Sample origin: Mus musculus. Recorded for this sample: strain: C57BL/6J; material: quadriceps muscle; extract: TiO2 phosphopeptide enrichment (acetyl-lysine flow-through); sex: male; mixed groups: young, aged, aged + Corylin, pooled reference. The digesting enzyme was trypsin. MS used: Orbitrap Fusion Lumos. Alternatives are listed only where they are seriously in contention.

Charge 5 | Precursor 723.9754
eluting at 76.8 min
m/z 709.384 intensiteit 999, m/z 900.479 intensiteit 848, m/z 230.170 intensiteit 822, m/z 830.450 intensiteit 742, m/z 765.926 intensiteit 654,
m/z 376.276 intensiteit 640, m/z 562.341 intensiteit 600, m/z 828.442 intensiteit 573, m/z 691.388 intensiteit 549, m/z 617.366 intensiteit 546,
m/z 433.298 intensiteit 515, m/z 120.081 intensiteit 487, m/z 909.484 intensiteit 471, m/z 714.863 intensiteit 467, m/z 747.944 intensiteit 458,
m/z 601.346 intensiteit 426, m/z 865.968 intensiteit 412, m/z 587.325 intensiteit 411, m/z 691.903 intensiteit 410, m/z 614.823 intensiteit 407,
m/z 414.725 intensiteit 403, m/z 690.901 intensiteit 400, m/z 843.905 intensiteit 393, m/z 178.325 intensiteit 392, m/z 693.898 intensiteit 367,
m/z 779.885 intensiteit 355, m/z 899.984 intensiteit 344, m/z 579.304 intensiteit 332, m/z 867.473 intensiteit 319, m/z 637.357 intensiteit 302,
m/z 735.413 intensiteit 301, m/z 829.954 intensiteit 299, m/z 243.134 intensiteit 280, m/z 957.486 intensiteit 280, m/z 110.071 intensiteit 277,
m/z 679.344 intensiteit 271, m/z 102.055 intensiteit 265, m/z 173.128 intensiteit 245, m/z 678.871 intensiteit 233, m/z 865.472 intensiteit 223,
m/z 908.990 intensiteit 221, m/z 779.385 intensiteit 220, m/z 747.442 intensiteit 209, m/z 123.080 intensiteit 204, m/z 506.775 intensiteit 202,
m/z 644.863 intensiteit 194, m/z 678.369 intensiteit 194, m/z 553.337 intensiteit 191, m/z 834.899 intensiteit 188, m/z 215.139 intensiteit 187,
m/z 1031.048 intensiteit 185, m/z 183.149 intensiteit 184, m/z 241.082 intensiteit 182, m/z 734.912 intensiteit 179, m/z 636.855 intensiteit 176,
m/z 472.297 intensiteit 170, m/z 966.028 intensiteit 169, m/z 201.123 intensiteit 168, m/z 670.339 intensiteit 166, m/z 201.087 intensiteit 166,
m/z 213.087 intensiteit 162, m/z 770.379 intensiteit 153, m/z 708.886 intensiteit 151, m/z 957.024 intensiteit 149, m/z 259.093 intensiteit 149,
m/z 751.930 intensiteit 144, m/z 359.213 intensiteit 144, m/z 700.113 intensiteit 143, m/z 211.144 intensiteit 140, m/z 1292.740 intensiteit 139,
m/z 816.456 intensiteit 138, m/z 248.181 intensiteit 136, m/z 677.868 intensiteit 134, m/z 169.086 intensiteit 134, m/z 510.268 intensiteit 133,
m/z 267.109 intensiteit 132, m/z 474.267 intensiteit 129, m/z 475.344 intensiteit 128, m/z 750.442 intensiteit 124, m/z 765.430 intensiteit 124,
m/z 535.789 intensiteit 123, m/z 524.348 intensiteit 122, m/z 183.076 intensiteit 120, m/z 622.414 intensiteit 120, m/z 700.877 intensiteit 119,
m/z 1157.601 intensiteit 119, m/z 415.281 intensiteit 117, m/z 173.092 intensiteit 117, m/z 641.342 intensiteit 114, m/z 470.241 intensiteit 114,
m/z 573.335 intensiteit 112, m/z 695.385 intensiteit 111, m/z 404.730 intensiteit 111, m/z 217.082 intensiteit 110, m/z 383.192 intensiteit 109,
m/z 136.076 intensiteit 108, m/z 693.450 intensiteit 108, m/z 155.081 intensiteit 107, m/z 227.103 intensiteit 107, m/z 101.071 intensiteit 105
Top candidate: [TMT6plex]-Q[Deamidated]IDQEK[TMT6plex]SELQASLEEAEASLEHEEGK[TMT6plex]
Chance of being right: 99%
Molecular formula: C145[13C]12H254N35[15N]3O58 | Theoretical neutral mass: 3614.8408 Da | Precursor mass error: -0.0 ppm | Explained intensity: 61% | Bond coverage: 23 of 25 | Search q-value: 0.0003 | Stretches of unproven order: Q4-K6
Peak identities: 709.384 b8^2; 900.479 b12-17^2; 230.170 tag ion; 765.926 b9^2; 376.276 y1; 562.341 y3; 828.442 y5; 691.388 y4; 433.298 y2; 909.484 b12^2 13C; 714.863 y11^2; 601.346 b6^2; 865.968 b11^2 13C; 587.325 b3; 614.823 y9^2; 414.725 y5^2; 843.905 y13^2; 779.885 y12^2 13C; 899.984 b12-18^2; 579.304 y8^2; 829.954 b10^2; 243.134 int EL; 957.486 y6; 110.071 imm(H); 679.344 y10^2; 102.055 imm(E); 173.128 int SL-28; 865.472 b11^2; 908.990 b12^2; 779.385 y12^2; 644.863 b7^2; 834.899 y13-18^2; 215.139 int EL-28; 241.082 int EE-18; 472.297 b2; 201.123 int SL; 670.339 y10-18^2; 201.087 int EA; 770.379 y12-18^2; 957.024 b13-17^2; 259.093 int EE; 359.213 b1; 267.109 int EH; 535.789 y7^2; 183.076 int EA-18; 700.877 b8-17^2; 1157.601 y8; 173.092 int EA-28; 470.241 y6-18^2; 217.082 int SE; 101.071 imm(Q)